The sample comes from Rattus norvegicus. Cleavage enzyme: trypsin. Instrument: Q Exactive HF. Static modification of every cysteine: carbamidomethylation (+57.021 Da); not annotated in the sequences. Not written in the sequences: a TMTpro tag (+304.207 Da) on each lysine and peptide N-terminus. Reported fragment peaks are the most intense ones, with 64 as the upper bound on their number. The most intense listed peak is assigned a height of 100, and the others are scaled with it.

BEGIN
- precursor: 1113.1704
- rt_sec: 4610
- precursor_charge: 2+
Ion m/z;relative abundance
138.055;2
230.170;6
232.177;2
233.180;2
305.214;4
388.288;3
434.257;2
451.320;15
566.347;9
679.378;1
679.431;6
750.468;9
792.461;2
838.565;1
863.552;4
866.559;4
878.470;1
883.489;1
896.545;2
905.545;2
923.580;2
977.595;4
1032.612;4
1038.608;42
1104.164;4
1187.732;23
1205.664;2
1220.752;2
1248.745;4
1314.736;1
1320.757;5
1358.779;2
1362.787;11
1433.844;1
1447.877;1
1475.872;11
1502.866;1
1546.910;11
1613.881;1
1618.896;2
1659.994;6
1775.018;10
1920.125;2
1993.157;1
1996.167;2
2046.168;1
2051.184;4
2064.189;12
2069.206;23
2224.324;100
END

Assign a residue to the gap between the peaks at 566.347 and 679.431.
A gap of 113.084 fits leucine or isoleucine (L/I), residue mass 113.084.

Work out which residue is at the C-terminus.
Lysine (K).

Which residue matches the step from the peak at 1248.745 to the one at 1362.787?
The peaks are 114.042 apart, matching asparagine (N) with residue mass 114.043.

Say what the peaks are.
- tag ion, 305.21
- b1, 434.26
- y1, 451.32
- y2, 566.35
- y3, 679.43
- y4, 750.47
- a2, 838.57
- y5, 863.55
- b2, 866.56
- y11++, 896.55
- b3, 923.58
- y6, 977.60
- b4, 1038.61
- prec-H2O++, 1104.16
- y8, 1187.73
- a6, 1220.75
- b6, 1248.75
- b7, 1362.79
- a8, 1447.88
- b8, 1475.87
- b9, 1546.91
- b10, 1659.99
- b11, 1775.02

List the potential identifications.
{"EKGDPLNIAIDK": "99%"}

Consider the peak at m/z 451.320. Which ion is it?
The signal at m/z 451.320 is annotated y1: the last residue (K), charge 1+.

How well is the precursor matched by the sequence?
Expected m/z 1113.1697; deviation +0.6 ppm.